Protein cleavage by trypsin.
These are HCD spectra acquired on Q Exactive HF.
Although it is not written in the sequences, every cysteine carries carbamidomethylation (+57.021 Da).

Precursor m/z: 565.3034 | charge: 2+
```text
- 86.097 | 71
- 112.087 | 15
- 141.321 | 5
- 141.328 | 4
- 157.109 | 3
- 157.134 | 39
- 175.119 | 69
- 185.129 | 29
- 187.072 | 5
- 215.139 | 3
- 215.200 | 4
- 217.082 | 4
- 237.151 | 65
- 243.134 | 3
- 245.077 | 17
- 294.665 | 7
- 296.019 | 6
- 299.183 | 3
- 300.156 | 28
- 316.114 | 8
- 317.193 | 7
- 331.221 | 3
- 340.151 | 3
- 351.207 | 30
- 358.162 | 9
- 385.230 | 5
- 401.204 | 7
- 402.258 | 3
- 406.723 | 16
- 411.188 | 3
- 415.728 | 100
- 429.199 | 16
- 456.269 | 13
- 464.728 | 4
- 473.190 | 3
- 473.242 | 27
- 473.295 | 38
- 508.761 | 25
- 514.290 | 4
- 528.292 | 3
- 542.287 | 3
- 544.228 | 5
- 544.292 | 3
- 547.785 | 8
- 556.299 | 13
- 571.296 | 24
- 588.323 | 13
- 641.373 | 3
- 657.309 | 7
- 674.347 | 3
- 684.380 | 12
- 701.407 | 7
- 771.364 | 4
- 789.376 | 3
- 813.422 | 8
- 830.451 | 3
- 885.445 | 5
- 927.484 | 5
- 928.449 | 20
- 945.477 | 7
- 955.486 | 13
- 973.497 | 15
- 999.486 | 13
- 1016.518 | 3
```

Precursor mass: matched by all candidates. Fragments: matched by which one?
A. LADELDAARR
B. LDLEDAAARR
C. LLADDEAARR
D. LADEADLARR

Candidate A: LADELDAARR.

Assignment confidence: secure, 99%
Assigned peaks: immonium L/I at 86.097; immonium R-NH3 at 112.087; y1-H2O at 157.109; a2 at 157.134; y1 at 175.119; b2 at 185.129; int(AD) at 187.072; int(EL-CO) at 215.139; int(DE-CO) at 217.082; int(EL) at 243.134; int(DE) at 245.077; y5++ at 294.665; int(AAR) at 299.183; b3 at 300.156; int(ADE) at 316.114; y2 at 331.221; int(DEL-H2O) at 340.151; y6++ at 351.207; int(DEL) at 358.162; y3-NH3 at 385.230; a4 at 401.204; y3 at 402.258; y7-H2O++ at 406.723; b4-H2O at 411.188; y7++ at 415.728; b4 at 429.199; y4-NH3 at 456.269; y8-NH3++ at 464.728; int(DELD) at 473.190; y8++ at 473.242; y4 at 473.295; y9++ at 508.761; a5 at 514.290; b5 at 542.287; precursor-H2O++ at 556.299; y5-NH3 at 571.296; y5 at 588.323; b6 at 657.309; y6-NH3 at 684.380; y6 at 701.407; y7-NH3 at 813.422; y7 at 830.451; y8-NH3 at 928.449; y8 at 945.477; b9 at 955.486; y9-NH3 at 999.486; y9 at 1016.518